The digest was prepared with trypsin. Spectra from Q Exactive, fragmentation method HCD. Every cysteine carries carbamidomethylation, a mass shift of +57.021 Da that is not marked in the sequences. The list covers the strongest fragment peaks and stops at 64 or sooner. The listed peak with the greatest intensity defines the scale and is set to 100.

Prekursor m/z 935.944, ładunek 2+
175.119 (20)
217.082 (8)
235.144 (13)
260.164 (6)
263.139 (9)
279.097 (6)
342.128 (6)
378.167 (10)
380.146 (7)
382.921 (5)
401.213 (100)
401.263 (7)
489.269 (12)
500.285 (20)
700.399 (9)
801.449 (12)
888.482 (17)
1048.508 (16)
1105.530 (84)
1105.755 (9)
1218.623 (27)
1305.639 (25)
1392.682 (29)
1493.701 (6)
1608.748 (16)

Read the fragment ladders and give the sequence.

The uncharged mass of the precursor at m/z 935.944 (2+) is 1869.873 Da.

y ladder (C-terminus first), start = water + proton (19.018):
y1 175.119: +156.101 = R
y3 401.213: +226.094 = a gap that may be E + P (this step gives no order)
y4 500.285: +99.072 = V
y6 700.399: +200.114 = a gap that may be L/I + S, or T + V (this step gives no order)
y7 801.449: +101.050 = T
y8 888.482: +87.033 = S
y9 1048.508: +160.026 = C(+57.02)
y10 1105.530: +57.022 = G
y11 1218.623: +113.093 = L/I
y12 1305.639: +87.016 = S
y13 1392.682: +87.043 = S
y15 1608.748: +216.066 = a gap that may be D + T, or E + S (this step gives no order)
Whole peptide (MH+) minus the last y ion: 262.13 = a gap that may be V + Y (this step gives no order)

b ladder as read from the N-terminus, with a proton (1.007) as the base:
b2 263.139: +262.132 = a gap that may be V + Y (this step gives no order)
b3 378.167: +115.028 = D

From b 378.167, y 1392.682 and the neutral mass: 101.04 = T

Reading, N- to C-terminus: [262.132 Da]DTSSLGCST[200.114 Da]V[226.094 Da]R (unresolved stretches are given as masses). Read L as L or I.

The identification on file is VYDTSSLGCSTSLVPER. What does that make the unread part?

VY weighs 262.132, for the gap of 262.132.
SL weighs 200.116, for the gap of 200.114.
PE weighs 226.095, for the gap of 226.094.
The peptide's calculated mass is 1869.878 Da.

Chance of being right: 0.99
Peak labels: 175.119 y1 | 217.082 internal DT | 235.144 a2 | 263.139 b2 | 279.097 internal YD | 378.167 b3 | 380.146 internal YDT | 401.213 y3 | 500.285 y4 | 700.399 y6 | 801.449 y7 | 888.482 y8 | 1048.508 y9 | 1105.530 y10 | 1218.623 y11 | 1305.639 y12 | 1392.682 y13 | 1493.701 y14 | 1608.748 y15